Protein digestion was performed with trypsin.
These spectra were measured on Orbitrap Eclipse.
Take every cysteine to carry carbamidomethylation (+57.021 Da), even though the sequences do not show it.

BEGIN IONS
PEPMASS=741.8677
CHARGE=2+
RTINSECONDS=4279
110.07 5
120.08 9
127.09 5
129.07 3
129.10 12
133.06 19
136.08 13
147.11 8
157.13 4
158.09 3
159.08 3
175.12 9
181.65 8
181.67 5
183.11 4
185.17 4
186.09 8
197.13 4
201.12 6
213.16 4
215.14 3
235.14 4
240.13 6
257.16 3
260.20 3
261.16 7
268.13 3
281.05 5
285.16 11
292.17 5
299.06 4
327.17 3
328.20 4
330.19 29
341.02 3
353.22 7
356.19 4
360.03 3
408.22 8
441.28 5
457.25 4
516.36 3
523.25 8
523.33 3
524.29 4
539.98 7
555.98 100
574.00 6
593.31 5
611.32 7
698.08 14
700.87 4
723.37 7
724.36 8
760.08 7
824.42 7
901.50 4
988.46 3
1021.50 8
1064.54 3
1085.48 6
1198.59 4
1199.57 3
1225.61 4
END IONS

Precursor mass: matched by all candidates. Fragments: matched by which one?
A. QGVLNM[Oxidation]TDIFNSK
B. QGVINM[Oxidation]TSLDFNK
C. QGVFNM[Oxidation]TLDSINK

QGVINM[Oxidation]TSLDFNK, candidate B. A count of matched b and y ions gives 8 for A, 10 for B and 5 for C.

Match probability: 99%
Peak assignments:
y1: 147.11
y2: 261.16
y3: 408.22
y4: 523.25
y6: 723.37
y7: 824.42
y9: 1085.48
y10: 1198.59
b2: 186.09
b3: 285.16
y1-H2O: 129.10
b3-NH3: 268.13
a2: 158.09
a3: 257.16
immonium F: 120.08